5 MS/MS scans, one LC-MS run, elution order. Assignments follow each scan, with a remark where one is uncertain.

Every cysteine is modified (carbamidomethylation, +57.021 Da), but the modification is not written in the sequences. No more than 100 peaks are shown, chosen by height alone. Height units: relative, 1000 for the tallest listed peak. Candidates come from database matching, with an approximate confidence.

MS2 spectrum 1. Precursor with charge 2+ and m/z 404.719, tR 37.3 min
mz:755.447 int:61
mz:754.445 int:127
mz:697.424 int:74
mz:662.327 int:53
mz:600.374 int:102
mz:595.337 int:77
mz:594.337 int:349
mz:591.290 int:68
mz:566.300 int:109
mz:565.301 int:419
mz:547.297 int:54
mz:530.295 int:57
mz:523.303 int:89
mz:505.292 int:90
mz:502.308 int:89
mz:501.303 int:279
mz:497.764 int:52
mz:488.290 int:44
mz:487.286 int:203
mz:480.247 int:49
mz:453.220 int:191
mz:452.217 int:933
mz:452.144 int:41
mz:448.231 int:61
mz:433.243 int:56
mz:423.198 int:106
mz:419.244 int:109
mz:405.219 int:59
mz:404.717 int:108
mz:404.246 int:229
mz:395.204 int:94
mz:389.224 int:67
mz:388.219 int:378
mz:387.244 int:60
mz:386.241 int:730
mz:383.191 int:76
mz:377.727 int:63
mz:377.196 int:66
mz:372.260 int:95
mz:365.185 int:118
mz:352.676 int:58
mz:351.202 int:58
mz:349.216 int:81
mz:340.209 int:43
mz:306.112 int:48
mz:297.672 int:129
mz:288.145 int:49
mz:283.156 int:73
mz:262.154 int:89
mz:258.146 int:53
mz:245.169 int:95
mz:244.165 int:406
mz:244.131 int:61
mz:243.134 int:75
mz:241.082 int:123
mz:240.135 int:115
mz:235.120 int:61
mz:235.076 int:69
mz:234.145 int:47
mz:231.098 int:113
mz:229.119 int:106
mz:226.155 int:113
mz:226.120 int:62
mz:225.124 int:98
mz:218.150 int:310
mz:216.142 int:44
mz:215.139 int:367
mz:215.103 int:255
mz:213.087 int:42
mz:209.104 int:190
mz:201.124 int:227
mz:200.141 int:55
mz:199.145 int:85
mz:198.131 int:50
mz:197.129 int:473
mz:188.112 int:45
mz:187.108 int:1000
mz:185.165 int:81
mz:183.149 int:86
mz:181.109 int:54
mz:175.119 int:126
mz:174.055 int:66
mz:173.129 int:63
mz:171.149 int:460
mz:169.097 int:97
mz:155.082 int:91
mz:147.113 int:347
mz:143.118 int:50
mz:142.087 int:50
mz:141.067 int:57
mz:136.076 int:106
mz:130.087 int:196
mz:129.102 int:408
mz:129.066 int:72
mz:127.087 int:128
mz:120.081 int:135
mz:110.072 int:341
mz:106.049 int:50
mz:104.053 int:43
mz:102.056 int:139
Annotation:
y1 +K 147.113
y2 +A 218.150
y4 +PA 386.241
y5 +H 523.303
y5++ 262.154
y6 +A 594.337
y6++ 297.672
b2 +DV 215.103
b4 +AH 423.198
b6 +PA 591.290
b7 +A 662.327
y1-H2O 129.102
y1-NH3 130.087
y2-H2O 200.141
y2-NH3 201.124
a2 187.108
a3 258.146
a4 395.204
p++ 404.717
int PAA 240.135
int AHPA 377.196
immonium H 110.072
a2 isotope 188.112
y4 isotope 387.244
p++ isotope 405.219
y6 isotope 595.337
Peptide: DVAHPAAK (very high, 99%)
Mods: none | Formula: C35H57N11O11 | Bonds covered: 5 of 7 | Order taken from the database: D1-V2, P5-A6

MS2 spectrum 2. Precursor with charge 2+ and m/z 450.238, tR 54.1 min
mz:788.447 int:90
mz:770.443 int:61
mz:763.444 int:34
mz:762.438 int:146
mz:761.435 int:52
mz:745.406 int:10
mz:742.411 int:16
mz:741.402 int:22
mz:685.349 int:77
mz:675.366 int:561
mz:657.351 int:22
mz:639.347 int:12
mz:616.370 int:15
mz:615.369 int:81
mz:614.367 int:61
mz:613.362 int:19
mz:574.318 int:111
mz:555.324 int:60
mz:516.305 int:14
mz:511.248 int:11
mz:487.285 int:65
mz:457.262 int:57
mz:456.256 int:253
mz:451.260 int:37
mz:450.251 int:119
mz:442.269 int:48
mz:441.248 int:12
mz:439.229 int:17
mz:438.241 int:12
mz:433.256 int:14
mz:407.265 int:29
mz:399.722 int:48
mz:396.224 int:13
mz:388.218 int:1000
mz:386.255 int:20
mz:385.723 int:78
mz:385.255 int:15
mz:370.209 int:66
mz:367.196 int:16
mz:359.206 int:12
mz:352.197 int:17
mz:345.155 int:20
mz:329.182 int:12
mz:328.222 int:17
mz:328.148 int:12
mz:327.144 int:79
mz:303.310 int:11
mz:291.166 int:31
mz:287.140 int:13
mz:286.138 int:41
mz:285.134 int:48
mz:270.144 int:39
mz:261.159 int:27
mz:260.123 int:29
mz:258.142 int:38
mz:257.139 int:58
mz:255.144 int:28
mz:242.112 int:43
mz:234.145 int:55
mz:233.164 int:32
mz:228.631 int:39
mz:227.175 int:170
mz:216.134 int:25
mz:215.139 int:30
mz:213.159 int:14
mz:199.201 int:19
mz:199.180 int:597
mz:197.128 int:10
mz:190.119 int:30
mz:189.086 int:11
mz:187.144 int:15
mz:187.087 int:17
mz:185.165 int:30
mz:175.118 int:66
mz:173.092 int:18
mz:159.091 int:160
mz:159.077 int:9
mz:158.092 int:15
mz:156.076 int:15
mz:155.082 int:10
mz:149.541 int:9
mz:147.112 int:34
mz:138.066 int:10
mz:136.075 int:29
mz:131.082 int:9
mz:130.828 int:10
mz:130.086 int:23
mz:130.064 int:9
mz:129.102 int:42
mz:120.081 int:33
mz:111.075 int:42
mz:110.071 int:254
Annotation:
y1 +R 175.118
y3 +PS 359.206
y4 +P 456.256
y4++ 228.631
y5 +V 555.324
y6 +W 741.402
b2 +AS 159.077
b3 +W 345.155
y1-NH3 158.092
y4-H2O 438.241
y4-NH3 439.229
b3-H2O 327.144
a2 131.082
immonium W 159.091
b3-H2O isotope 328.148
y4 isotope 457.262
y6 isotope 742.411
Peptide: ASWVPPSR (moderate, 80%)

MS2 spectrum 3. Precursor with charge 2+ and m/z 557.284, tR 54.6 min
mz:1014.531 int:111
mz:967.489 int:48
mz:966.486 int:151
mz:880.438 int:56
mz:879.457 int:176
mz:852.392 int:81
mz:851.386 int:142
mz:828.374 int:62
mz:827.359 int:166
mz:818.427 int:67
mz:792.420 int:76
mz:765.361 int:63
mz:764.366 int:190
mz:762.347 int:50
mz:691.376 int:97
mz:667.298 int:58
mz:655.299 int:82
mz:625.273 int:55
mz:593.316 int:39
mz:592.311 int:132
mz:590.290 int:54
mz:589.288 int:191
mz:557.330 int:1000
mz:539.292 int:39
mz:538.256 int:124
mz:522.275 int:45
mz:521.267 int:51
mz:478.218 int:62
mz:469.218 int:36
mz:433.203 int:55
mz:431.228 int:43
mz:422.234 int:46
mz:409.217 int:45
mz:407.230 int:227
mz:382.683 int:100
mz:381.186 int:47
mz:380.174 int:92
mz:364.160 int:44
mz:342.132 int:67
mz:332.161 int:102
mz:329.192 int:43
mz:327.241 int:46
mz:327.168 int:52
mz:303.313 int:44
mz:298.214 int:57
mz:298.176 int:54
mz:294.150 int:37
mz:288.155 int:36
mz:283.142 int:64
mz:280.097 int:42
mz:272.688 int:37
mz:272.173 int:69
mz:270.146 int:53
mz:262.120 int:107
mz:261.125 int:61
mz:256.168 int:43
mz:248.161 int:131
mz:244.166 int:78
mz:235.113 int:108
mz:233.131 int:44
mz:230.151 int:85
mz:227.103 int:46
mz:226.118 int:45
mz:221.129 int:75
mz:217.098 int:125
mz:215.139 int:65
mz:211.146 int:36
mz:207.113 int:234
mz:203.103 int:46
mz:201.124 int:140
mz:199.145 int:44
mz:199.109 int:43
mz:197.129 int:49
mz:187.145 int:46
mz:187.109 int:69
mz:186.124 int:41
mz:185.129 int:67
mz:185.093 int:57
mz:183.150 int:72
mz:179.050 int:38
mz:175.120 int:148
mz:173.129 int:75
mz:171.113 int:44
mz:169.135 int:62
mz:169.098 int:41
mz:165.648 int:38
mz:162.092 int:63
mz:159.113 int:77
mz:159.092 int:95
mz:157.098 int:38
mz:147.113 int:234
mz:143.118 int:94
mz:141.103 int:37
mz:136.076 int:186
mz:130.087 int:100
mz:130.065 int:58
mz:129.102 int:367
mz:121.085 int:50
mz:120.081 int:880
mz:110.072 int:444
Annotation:
y1 +K 147.113
y3 +PY 407.230
y4 +N 521.267
y5 +A 592.311
y6 +V 691.376
y7 +T 792.420
y8 +S 879.457
y9 +S 966.486
y1-H2O 129.102
y1-NH3 130.087
y8-H2O++ 431.228
b2-H2O 217.098
a2 207.113
a3 294.150
int STV-H2O 270.146
int ANP 283.142
int STV 288.155
immonium F 120.081
immonium Y 136.076
immonium F isotope 121.085
y5 isotope 593.316
y9 isotope 967.489
Peptide: FSSTVANPYK (very high, 99%)
Mods: none | Formula: C51H76N12O16 | Bonds covered: 8 of 9 | Order taken from the database: P8-Y9

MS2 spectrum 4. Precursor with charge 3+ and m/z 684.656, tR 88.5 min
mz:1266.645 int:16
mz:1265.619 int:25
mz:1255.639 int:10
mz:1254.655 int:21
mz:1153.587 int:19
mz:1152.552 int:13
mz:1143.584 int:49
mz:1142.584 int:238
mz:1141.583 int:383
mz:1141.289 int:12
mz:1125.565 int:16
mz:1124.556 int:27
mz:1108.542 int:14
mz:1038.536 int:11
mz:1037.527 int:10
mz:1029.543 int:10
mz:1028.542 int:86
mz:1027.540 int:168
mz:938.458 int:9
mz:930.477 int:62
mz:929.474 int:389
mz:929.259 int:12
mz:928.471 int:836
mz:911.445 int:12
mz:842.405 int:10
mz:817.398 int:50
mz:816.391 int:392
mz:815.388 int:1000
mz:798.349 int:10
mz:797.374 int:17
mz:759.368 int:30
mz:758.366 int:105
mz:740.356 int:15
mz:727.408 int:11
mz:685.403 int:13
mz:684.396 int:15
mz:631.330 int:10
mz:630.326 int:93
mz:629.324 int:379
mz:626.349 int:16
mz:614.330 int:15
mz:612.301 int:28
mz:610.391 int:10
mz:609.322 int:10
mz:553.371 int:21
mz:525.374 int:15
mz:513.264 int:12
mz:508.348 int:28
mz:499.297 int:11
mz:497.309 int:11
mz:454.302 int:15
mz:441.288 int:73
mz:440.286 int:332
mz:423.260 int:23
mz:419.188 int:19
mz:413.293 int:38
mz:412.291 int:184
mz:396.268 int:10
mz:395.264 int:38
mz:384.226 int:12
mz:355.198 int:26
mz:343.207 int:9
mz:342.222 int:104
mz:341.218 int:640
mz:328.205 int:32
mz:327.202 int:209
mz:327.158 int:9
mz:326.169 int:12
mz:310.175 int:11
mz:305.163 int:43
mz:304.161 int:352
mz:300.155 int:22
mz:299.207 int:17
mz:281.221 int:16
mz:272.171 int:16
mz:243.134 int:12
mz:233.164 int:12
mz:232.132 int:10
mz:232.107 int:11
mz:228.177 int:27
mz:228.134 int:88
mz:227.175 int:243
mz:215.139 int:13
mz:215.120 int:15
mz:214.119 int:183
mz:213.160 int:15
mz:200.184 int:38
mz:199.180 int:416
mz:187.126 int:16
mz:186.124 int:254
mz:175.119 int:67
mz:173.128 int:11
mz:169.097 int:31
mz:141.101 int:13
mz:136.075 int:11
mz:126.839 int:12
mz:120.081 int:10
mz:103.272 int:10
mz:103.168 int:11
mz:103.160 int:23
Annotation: none
Peptide: unknown

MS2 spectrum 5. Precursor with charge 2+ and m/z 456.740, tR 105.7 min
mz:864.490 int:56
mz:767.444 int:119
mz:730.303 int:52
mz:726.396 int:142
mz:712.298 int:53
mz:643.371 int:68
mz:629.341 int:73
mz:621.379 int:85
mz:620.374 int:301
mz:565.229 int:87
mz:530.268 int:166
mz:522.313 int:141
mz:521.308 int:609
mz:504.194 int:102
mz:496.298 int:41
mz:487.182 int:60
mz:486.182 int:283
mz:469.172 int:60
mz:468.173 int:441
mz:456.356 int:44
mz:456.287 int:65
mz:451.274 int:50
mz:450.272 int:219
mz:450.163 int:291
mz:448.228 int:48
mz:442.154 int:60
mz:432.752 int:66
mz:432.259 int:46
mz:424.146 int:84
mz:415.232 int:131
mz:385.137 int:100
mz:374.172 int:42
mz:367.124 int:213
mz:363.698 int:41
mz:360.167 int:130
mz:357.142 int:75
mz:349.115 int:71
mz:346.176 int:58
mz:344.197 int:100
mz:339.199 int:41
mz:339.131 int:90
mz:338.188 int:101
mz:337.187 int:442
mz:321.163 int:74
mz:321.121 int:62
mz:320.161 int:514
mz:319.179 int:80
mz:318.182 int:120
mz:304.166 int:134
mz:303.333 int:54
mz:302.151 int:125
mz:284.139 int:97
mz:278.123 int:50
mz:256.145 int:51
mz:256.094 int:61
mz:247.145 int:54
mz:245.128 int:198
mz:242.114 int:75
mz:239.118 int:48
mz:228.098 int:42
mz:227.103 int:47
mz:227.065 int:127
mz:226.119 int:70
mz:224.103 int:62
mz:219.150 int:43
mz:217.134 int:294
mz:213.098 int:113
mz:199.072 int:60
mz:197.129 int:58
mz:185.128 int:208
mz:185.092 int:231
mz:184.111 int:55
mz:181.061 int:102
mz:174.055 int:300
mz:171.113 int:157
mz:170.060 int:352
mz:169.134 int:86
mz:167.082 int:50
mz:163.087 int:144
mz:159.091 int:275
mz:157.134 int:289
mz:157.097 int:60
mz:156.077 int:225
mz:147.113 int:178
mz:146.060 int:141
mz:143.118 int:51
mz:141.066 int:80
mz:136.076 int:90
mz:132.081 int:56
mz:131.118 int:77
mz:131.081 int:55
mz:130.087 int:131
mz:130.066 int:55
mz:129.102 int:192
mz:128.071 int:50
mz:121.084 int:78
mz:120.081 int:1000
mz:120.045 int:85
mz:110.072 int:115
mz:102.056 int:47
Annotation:
y1 +H 156.077
y2 +G 213.098
y3 +F 360.167
y5 +GL 530.268
y6 +V 629.341
y7 +P 726.396
y7++ 363.698
b2 +WP 284.139
a2 256.145
p-NH3++ 448.228
immonium H 110.072
immonium F 120.081
immonium W 159.091
immonium F isotope 121.084
Peptide: WPVGLFGH (moderate, 80%)

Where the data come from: The enzyme used for digestion was trypsin. The fragmentation method was HCD.